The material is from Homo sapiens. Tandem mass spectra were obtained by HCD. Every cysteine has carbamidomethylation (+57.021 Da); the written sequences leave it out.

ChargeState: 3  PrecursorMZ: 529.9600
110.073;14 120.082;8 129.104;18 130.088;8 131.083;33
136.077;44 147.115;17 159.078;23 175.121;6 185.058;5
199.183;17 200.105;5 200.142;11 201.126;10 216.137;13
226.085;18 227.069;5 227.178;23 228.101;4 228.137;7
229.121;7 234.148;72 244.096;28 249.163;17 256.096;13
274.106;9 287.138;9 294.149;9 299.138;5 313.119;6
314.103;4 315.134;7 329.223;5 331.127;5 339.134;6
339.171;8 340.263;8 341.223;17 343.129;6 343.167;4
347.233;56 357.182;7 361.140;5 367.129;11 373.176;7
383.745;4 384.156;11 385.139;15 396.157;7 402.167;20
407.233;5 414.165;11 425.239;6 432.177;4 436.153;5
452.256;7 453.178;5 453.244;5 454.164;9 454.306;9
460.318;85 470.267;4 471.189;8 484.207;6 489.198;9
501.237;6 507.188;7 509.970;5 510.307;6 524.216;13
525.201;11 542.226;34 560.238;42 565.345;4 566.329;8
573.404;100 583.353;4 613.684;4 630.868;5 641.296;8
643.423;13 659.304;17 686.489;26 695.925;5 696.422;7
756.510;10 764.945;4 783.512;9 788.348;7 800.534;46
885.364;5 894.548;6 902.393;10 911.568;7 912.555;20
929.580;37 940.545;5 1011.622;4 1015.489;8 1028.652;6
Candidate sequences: {"SAQDSAVENLLLLSK": "99%"}
Molecular formula: C68H118N18O25
Calculated monoisotopic mass: 1586.8516 Da
Intensity explained: 73%
Bonds covered: 13 of 14
Organism: Homo sapiens
Measured neutral mass: 1586.858 Da
Stretches of unproven order: S1-A2
Assignments: y1-H2O at 129.104, y1-NH3 at 130.088, a2 at 131.083, y1 at 147.115, b2 at 159.078, LL-CO internal at 199.183, AQ internal at 200.105, NL-CO internal at 200.142, LS internal at 201.126, y2-H2O at 216.137, LL internal at 227.178, NL internal at 228.137, VE internal at 229.121, y2 at 234.148, QD internal at 244.096, DSA-H2O internal at 256.096, DSA internal at 274.106, b3 at 287.138, QDS-H2O internal at 313.119, AQD internal at 315.134, y3-H2O at 329.223, QDS internal at 331.127, ENL-H2O internal at 339.171, LLL internal at 340.263, NLL internal at 341.223, VEN internal at 343.167, y3 at 347.233, ENL internal at 357.182, DSAV internal at 373.176, b4-H2O at 384.156, b4-NH3 at 385.139, b4 at 402.167, NLLL internal at 454.306, y4 at 460.318, ENLL internal at 470.267, b5-H2O at 471.189, b5 at 489.198, b6-H2O at 542.226, b6 at 560.238, y5 at 573.404, b7-H2O at 641.296, b7 at 659.304, y6 at 686.489, y7-NH3 at 783.512, b8 at 788.348, y7 at 800.534, b9-NH3 at 885.364, b9 at 902.393, y8-H2O at 911.568, y8-NH3 at 912.555, y8 at 929.580, y9-NH3 at 1011.622, b10 at 1015.489, y9 at 1028.652